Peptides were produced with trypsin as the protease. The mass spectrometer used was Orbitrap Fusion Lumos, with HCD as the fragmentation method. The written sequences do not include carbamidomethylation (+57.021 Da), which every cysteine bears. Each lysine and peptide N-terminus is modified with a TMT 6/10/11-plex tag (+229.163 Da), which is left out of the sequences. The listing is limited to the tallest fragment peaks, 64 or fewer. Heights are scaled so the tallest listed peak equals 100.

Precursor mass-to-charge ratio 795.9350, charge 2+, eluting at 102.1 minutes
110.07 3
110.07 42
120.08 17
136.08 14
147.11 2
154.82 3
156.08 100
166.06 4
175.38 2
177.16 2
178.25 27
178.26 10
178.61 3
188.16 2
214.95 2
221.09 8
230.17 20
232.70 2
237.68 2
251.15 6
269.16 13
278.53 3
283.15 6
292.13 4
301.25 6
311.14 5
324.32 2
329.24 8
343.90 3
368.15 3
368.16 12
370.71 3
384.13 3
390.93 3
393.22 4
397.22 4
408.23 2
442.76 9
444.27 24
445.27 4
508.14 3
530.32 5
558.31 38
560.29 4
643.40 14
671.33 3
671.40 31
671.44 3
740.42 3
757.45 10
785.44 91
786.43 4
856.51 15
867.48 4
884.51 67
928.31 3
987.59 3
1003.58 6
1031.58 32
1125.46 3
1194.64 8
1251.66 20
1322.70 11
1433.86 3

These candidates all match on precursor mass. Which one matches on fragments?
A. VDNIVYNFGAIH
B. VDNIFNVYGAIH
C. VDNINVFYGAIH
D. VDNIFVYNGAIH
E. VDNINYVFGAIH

C fits best.

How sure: confident
Annotation: imm H at 110.07, imm F at 120.08, imm Y at 136.08, y1 at 156.08, YG internal at 221.09, cleaved tag at 230.17, y2-H2O at 251.15, y2 at 269.16, FY-CO internal at 283.15, YGA internal at 292.13, a1 at 301.25, FY internal at 311.14, b1 at 329.24, FYG internal at 368.16, y4 at 397.22, b2 at 444.27, a3 at 530.32, b3 at 558.31, y5 at 560.29, a4 at 643.40, b4 at 671.40, a5 at 757.45, b5 at 785.44, a6 at 856.51, b6-NH3 at 867.48, b6 at 884.51, a7 at 1003.58, b7 at 1031.58, b8 at 1194.64, b9 at 1251.66, b10 at 1322.70